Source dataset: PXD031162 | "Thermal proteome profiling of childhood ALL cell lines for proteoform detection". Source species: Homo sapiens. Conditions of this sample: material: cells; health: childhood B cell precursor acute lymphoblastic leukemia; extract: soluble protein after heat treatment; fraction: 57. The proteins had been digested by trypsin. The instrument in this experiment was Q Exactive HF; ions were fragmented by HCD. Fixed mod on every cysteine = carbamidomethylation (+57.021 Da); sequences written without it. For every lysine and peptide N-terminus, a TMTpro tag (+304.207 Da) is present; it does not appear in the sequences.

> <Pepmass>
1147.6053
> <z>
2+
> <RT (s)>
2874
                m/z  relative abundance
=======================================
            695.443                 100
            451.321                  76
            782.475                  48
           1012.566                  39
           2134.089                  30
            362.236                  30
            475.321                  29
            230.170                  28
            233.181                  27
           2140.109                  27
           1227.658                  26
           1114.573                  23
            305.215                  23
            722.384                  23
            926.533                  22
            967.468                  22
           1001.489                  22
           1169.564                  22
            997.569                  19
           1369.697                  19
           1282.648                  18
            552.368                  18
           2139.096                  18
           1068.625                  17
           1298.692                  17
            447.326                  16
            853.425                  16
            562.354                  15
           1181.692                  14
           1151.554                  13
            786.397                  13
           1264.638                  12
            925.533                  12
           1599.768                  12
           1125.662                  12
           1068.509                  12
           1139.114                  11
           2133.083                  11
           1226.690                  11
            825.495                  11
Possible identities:
1) GISCMNTTLSE(me)SPFK (0.90)
PTMs: methylation on E11 | Molecular formula: C87[13C]14H166N20[15N]4O31S2 | Monoisotopic mass: 2293.1943 Da | Share of listed intensity explained: 59% | Cleavages seen: 13 of 14 | Source protein: Inorganic pyrophosphatase (PPA1, Q15181) | Organism: Homo sapiens | Observed mass: 2293.196 Da | Stretches of unproven order: P13-F14
Labelled peaks: y1 = 451.321; y3 = 695.443; y4 = 782.475; y5 = 925.533; y6 = 1012.566; y8 = 1226.690; b1 = 362.236; b2 = 475.321; b3 = 562.354; b4 = 722.384; b5 = 853.425; b6 = 967.468; b7 = 1068.509; b8 = 1169.564; b9 = 1282.648; b12 = 1599.768; b8-H2O = 1151.554; b9-H2O = 1264.638; a2 = 447.326; cleaved tag = 305.215